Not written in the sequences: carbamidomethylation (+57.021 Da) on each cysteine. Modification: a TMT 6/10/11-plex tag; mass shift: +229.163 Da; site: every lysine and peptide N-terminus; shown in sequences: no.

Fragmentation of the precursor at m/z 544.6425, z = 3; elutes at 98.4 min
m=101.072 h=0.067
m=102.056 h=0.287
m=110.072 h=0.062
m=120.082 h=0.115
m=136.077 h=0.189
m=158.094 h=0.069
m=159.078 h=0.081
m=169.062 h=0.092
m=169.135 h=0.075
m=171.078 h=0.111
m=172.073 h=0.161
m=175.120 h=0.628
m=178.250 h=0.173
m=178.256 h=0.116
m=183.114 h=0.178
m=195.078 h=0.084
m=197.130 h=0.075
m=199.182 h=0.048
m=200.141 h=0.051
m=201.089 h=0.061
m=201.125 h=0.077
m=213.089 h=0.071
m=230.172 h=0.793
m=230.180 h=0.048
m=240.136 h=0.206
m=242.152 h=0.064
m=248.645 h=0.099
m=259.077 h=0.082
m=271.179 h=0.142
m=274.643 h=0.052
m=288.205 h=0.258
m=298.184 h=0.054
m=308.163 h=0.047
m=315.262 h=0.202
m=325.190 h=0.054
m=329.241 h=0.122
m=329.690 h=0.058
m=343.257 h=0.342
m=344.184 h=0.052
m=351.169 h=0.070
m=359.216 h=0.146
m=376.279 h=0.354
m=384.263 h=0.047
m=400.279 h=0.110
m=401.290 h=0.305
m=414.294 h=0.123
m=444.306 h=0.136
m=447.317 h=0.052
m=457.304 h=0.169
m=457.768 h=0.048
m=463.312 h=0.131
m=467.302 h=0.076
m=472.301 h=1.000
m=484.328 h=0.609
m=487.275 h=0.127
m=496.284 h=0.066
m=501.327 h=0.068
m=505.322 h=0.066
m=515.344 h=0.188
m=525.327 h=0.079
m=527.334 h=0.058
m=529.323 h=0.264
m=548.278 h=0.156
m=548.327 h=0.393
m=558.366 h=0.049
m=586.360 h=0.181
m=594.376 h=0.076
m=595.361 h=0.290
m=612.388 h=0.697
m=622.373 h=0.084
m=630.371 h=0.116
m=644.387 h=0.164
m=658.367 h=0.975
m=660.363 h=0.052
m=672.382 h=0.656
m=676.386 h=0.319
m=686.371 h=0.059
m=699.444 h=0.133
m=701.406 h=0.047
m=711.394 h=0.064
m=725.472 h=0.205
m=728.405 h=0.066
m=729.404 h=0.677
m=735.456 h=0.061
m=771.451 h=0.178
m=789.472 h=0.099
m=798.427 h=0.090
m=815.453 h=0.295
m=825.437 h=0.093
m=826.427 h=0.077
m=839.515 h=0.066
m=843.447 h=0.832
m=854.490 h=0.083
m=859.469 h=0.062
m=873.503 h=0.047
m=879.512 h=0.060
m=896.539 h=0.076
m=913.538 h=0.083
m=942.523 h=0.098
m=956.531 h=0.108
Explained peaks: y1 +R at 175.120; y2 +L at 288.205; y3 +L at 401.290; y4 +M[Oxidation] at 548.327; y5 +Q at 676.386; y6 +L at 789.472; b1 +L at 343.257; b2 +E at 472.301; b4 +AE at 672.382; b5 +G at 729.404; b6 +N at 843.447; b7 +L at 956.531; y1-NH3 at 158.094; y2-NH3 at 271.179; y3-NH3 at 384.263; y4-CH4SO at 484.328; y5-CH4SO at 612.388; y6-CH4SO at 725.472; y7-CH4SO at 839.515; y8-CH4SO at 896.539; b3-H2O at 525.327; b5-H2O at 711.394; b6-H2O at 825.437; b6-NH3 at 826.427; a1 at 315.262; a2 at 444.306; a3 at 515.344; a4 at 644.387; a5 at 701.406; a6 at 815.453; imm(Q) at 101.072; imm(E) at 102.056; tag ion at 230.172
Rank 1: LEAEGNLQM[Oxidation]LLR
Estimated confidence: 0.99
Alternatives: n/a
Modified residues: oxidation on M9; Formula: C67[13C]4H123N18[15N]O22S; Theoretical neutral mass: 1630.8915 Da; Species: Desulfitobacterium hafniense; Measured neutral mass: 1630.906 Da

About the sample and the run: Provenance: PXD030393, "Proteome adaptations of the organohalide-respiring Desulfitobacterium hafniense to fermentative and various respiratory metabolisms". The sample under study is from Desulfitobacterium hafniense DCB-2. Experimental condition: strain: DCB-2; material: cells; extract: OFF-Gel peptide fraction; fraction: 02. Enzyme used for proteolysis: trypsin. Instrument and fragmentation method: Orbitrap Fusion Lumos, HCD.